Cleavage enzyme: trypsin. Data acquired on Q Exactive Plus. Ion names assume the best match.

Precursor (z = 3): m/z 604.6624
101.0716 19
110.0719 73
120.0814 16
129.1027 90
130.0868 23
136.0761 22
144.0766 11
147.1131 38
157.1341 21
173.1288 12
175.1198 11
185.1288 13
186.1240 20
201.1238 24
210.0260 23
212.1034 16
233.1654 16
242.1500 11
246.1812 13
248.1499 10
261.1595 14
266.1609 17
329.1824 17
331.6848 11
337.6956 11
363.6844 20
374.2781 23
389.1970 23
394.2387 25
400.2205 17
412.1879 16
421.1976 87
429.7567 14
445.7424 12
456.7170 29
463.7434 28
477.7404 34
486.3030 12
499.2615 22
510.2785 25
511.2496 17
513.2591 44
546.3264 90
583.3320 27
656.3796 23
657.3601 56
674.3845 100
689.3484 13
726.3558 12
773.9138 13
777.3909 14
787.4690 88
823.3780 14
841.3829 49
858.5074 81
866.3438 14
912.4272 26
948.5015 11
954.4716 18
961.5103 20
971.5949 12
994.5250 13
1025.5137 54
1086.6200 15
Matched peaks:
| m/z | ion |
|---|---|
| 147.1131 | y1 |
| 246.1812 | y2 |
| 374.2781 | y3 |
| 546.3264 | y5 |
| 674.3845 | y6 |
| 337.6956 | y6^2 |
| 787.4690 | y7 |
| 394.2387 | y7^2 |
| 858.5074 | y8 |
| 429.7567 | y8^2 |
| 971.5949 | y9 |
| 486.3030 | y9^2 |
| 1086.6200 | y10 |
| 773.9138 | y14^2 |
| 266.1609 | b2 |
| 726.3558 | b6 |
| 363.6844 | b6^2 |
| 841.3829 | b7 |
| 421.1976 | b7^2 |
| 954.4716 | b8 |
| 477.7404 | b8^2 |
| 1025.5137 | b9 |
| 513.2591 | b9^2 |
| 129.1027 | y1-18 |
| 130.0868 | y1-17 |
| 656.3796 | y6-18 |
| 657.3601 | y6-17 |
| 329.1824 | y6-17^2 |
| 248.1499 | b2-18 |
| 777.3909 | b7-64 |
| 823.3780 | b7-18 |
| 412.1879 | b7-18^2 |
| 961.5103 | b9-64 |
| 583.3320 | precursor-64^3 |
| 157.1341 | internal IA-28 |
| 185.1288 | internal IA |
| 242.1500 | internal IQ |
| 400.2205 | internal GDKV |
| 101.0716 | immonium Q |
| 110.0719 | immonium H |
Best hit: HKLM(+15.99)EADIAIQGDKVK
ID confidence: very strong, 99%
Modified residues: oxidation on M4
Calculated mass: 1810.9611 Da
Share of listed intensity explained: 76%
Backbone bonds with an ion: 10 of 15
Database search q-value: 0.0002
Stretches of unproven order: H1-K2, L3-A6, G12-D13